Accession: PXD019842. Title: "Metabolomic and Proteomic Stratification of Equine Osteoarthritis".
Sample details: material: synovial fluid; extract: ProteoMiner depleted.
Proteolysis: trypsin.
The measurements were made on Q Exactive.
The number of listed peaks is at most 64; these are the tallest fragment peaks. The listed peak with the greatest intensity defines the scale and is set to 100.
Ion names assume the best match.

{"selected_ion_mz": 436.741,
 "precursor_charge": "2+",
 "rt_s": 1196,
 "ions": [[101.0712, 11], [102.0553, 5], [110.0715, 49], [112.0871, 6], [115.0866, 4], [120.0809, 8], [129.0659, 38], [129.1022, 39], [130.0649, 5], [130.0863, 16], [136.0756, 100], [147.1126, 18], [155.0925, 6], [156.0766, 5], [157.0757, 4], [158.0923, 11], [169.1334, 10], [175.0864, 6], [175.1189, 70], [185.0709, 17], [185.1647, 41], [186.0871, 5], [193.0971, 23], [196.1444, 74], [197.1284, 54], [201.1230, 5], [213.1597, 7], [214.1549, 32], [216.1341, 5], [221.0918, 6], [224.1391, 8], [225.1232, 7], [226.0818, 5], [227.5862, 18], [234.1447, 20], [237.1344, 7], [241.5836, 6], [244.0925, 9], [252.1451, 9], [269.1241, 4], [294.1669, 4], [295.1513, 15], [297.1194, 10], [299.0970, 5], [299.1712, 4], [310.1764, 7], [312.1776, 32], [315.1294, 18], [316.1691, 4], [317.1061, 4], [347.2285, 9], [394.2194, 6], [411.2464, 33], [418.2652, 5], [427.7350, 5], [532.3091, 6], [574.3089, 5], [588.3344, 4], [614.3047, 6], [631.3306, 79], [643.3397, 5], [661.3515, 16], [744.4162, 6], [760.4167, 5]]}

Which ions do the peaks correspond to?
Y immonium (136.0756); y5 (631.3306); y1 (175.1189); H immonium (110.0715); y3 (411.2464); y2 (312.1776); a2 (214.1549); internal GY-CO (193.0971); y2-NH3 (295.1513); a1 (101.0712); y1-NH3 (158.0923); b2-H2O (224.1391); b2-NH3 (225.1232); internal VH (237.1344); y6 (744.4162); internal GY (221.0918); R-NH3 immonium (112.0871); y5-NH3 (614.3047); y3-NH3 (394.2194); y4 (574.3089); p-H2O^2 (427.7350); y5^2 (316.1691); y2-H2O (294.1669); b3 (299.1712)

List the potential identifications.
QIGYVHR
Confidence: very high
Likely also present: LVENALSK (2+), giving y1 (147.1126); b2 (213.1597); y2 (234.1447); y3 (347.2285); y4 (418.2652); y5 (532.3091); y6 (661.3515); y7 (760.4167)